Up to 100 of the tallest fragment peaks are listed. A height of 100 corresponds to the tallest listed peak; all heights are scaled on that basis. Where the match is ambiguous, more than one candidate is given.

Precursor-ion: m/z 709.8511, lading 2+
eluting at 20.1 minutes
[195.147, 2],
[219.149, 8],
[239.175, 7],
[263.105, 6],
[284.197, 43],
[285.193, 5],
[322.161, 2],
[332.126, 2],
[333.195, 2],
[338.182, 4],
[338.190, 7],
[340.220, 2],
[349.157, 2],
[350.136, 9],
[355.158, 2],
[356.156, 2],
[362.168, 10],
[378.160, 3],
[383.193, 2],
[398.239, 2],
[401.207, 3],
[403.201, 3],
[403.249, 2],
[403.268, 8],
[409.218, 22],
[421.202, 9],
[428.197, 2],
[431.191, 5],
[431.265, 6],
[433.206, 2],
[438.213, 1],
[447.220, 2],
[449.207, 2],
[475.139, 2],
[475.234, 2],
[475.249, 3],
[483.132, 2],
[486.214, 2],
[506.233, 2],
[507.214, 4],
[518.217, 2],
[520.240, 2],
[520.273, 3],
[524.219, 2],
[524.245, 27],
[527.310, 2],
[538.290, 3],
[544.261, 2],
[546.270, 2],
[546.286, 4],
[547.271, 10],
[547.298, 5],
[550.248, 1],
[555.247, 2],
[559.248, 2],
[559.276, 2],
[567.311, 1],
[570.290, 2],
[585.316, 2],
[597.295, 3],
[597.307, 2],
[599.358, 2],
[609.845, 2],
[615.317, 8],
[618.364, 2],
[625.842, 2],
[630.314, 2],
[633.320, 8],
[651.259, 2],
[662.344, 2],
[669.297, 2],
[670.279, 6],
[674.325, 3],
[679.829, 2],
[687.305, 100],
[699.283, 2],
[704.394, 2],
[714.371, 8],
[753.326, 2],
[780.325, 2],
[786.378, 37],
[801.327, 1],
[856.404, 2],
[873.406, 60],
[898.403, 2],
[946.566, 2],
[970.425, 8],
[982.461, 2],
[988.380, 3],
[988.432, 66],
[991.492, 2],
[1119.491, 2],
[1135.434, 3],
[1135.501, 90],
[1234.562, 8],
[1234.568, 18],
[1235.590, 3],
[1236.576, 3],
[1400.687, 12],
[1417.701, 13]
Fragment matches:
- y5, 687.305
- y9, 1135.501
- y8, 988.432
- y7, 873.406
- b3, 284.197
- y6, 786.378
- y4, 524.245
- y3, 409.218
- y10, 1234.568
- internal-VFD, 362.168
- internal-FDS, 350.136
- b6-H2O, 615.317
- y8-H2O, 970.425
- b7-H2O, 714.371
- b6, 633.320
- a4, 403.268
- y5-NH3, 670.279
- b4, 431.265
- y2, 338.182
- y4-NH3, 507.214
- b5, 546.286
- y11^2+, 674.325
- internal-LVFD, 475.249
- y5-H2O, 669.297
- y9-H2O^2+, 559.248
- y4-H2O, 506.233
- y7-H2O^2+, 428.197
- y8-NH3^2+, 486.214
Best match: ALVFDSVYDAYR
Certainty: 0.99
Competing matches: none close
PTMs: none
Mass error: -0.1 ppm
Cleavages seen: 10 of 11
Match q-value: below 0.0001
Protein match: Elongation factor 4 (lepA, B2UQX7)
Protein positions: 195-206
Organism: Akkermansia muciniphila

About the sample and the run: organism=Akkermansia muciniphila ATCC BAA-835. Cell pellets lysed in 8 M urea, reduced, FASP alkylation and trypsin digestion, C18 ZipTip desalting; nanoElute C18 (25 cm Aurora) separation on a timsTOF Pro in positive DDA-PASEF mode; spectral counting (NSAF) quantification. The digesting enzyme was trypsin. Spectrometer: timsTOF Pro.